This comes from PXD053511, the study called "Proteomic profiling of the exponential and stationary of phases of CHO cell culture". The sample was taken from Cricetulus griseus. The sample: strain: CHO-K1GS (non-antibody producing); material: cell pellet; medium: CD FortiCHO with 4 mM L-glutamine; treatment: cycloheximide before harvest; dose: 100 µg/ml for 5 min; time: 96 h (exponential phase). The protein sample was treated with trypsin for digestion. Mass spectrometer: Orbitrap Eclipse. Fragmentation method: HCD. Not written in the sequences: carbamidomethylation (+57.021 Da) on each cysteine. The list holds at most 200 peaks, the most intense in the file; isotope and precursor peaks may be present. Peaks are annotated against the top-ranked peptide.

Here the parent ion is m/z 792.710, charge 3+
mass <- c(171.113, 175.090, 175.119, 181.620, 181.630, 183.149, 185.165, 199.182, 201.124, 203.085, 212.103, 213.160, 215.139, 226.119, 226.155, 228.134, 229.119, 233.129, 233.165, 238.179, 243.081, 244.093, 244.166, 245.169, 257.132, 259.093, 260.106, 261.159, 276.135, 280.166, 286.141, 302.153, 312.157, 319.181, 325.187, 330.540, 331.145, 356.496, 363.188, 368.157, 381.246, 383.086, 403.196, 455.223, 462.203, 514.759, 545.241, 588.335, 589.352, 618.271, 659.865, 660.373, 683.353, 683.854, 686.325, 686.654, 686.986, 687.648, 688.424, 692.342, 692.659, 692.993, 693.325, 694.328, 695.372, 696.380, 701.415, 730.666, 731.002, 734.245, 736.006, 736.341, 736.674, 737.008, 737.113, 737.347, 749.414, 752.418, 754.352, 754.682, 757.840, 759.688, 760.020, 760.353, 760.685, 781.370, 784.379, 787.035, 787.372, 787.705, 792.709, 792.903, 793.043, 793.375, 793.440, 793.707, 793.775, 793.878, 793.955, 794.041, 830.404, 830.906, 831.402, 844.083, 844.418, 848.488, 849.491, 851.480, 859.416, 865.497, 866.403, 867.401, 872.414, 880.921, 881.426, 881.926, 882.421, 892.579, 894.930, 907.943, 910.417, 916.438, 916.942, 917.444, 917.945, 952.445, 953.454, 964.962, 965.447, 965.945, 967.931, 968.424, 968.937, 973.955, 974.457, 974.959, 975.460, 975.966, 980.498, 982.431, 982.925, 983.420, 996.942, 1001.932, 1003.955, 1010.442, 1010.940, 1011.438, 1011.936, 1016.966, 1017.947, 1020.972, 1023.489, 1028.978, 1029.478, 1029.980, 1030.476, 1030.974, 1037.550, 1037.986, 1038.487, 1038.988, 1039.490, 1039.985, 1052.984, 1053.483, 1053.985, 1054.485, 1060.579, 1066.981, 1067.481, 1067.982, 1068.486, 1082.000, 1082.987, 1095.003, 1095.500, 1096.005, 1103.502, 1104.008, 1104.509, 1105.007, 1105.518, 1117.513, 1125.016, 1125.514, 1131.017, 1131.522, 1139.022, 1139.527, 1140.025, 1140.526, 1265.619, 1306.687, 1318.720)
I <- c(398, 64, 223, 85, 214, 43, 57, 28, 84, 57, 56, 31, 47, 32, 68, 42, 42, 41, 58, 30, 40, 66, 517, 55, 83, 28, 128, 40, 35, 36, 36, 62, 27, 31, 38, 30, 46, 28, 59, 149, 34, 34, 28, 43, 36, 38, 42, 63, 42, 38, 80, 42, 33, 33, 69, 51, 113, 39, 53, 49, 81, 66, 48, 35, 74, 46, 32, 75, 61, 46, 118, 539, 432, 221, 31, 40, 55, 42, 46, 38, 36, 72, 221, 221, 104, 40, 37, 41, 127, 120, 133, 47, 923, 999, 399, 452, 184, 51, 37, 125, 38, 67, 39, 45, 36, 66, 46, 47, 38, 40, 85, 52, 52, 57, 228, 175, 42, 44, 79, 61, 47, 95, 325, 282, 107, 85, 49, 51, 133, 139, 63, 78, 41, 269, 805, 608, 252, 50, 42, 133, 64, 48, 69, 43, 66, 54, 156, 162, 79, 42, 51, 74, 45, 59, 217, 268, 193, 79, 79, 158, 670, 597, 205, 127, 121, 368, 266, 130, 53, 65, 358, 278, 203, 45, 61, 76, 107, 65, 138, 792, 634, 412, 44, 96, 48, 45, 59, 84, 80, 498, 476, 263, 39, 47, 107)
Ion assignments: no ion series assigned
Proposed peptide: none found
Precursor neutral mass: 2375.108 Da